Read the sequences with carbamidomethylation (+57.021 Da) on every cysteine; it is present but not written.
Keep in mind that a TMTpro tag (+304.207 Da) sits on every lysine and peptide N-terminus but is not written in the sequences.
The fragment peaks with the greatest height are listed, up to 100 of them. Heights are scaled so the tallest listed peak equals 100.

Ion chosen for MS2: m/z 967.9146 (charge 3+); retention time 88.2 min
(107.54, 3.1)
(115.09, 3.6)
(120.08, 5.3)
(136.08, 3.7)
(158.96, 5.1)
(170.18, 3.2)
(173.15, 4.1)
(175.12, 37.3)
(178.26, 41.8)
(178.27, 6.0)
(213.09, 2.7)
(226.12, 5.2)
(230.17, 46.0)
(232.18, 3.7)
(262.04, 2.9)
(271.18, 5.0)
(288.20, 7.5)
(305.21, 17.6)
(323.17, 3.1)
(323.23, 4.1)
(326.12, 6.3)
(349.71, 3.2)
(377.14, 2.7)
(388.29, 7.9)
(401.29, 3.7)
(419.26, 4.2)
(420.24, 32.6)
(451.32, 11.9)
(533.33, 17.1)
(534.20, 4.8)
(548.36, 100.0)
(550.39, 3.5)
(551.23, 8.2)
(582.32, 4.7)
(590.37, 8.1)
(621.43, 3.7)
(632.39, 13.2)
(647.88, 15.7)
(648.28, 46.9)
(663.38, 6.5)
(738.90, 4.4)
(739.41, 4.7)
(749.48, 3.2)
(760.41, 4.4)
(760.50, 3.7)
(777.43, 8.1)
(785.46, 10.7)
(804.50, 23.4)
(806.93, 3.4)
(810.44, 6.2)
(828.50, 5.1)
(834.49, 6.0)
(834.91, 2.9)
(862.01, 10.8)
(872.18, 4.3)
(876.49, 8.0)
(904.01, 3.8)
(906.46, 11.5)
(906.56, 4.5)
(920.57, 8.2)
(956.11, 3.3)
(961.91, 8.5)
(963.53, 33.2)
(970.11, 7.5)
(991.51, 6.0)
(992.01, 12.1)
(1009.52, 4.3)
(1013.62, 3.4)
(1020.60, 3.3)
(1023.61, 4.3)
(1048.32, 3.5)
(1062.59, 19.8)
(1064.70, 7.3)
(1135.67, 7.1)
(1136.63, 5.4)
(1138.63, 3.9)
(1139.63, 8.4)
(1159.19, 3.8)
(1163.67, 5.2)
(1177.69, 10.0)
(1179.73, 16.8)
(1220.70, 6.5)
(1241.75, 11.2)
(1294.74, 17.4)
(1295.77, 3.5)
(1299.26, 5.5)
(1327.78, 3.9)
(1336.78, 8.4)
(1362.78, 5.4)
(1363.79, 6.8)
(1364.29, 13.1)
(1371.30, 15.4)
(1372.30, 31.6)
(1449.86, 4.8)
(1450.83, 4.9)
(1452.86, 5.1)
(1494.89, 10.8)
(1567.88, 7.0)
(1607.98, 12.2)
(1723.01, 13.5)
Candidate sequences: {"DLVKDDIKVSVNDFIIR": "almost certain"}
PTMs: only the fixed ones
Monoisotopic mass: 2900.7157 Da
Intensity explained: 52%
Bonds covered: 16 of 16
Source protein: Pyruvate dehydrogenase protein X component, mitochondrial (Pdhx, Q8BKZ9)
Precursor neutral mass: 2900.722 Da
Identified fragments:
120.08	imm F
175.12	y1
271.18	y2-NH3
288.20	y2
305.21	tag ion
377.14	int(NDF)
401.29	y3
420.24	b1
533.33	b2
548.36	y4
590.37	b5(2+)
632.39	b3
647.88	b6(2+)
663.38	y5
760.41	y6-NH3
777.43	y6
804.50	y11(2+)
862.01	y12(2+)
876.49	y7
920.57	b8(2+)
961.91	prec-H2O(3+)
963.53	y8
970.11	b9(2+)
1013.62	b10(2+)
1062.59	y9
1064.70	b4
1135.67	y14(2+)
1177.69	b13(2+)
1179.73	b5
1241.75	y16(2+)
1294.74	b6
1299.26	b15-NH3(2+)
1364.29	b16(2+)
1494.89	y10
1607.98	y11
1723.01	y12

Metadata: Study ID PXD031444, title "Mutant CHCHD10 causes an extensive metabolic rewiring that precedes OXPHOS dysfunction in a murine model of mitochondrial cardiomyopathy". This one is from Mus musculus. The sample: material: heart. Protease: trypsin. Acquisition details: instrument Orbitrap Fusion Lumos, fragmentation HCD.